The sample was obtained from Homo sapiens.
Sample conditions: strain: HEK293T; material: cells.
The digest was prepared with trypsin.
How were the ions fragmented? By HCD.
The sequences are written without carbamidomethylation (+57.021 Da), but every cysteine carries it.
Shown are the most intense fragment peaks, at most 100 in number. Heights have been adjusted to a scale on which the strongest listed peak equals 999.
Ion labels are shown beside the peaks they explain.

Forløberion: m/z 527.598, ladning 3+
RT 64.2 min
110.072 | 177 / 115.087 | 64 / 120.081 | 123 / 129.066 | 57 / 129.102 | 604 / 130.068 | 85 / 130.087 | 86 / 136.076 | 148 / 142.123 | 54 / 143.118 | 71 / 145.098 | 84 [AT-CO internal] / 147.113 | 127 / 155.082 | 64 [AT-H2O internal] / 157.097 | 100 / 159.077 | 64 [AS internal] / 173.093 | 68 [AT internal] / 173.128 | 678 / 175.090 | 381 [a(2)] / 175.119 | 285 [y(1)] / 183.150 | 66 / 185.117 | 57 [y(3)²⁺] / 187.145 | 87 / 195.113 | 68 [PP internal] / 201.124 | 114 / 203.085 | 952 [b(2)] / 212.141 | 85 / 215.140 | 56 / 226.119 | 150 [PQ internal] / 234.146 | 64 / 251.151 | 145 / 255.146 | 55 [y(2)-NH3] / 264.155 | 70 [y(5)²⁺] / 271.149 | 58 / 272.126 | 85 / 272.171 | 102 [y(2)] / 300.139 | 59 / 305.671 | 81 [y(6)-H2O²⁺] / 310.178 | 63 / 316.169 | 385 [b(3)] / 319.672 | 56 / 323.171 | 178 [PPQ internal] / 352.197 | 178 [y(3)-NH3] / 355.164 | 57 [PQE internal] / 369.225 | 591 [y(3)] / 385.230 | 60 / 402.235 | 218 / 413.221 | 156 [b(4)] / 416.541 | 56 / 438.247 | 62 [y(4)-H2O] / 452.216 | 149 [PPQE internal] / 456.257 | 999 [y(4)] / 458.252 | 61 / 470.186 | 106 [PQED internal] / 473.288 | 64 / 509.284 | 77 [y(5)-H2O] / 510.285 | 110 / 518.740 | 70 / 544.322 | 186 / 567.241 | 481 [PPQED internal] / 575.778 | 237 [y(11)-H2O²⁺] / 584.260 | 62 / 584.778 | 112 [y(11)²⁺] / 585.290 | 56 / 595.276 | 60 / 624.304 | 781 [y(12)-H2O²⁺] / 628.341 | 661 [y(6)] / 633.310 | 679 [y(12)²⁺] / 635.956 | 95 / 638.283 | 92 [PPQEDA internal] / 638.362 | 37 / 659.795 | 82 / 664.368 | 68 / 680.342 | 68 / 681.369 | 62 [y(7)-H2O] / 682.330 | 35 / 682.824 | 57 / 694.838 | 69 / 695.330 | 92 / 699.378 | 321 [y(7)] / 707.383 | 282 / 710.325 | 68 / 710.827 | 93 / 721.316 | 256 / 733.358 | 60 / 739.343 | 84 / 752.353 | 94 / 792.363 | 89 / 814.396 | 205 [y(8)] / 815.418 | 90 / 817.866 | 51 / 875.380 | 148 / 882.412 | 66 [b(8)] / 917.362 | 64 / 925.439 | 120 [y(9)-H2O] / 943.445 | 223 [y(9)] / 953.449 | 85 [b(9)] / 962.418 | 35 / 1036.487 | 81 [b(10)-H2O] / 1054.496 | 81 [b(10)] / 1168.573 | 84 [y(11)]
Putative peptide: MALPPQEDATASPPR (prob. 99%)
Mods: none
Formula: C67H109N19O23S
Calculated monoisotopic mass: 1579.7664 Da
Share of listed intensity explained: 61%
Backbone bonds with an ion: 12 of 14
Source protein: Serine/arginine repetitive matrix protein 2 (SRRM2, Q9UQ35)
Position in protein: 1168-1182
Taxon: Homo sapiens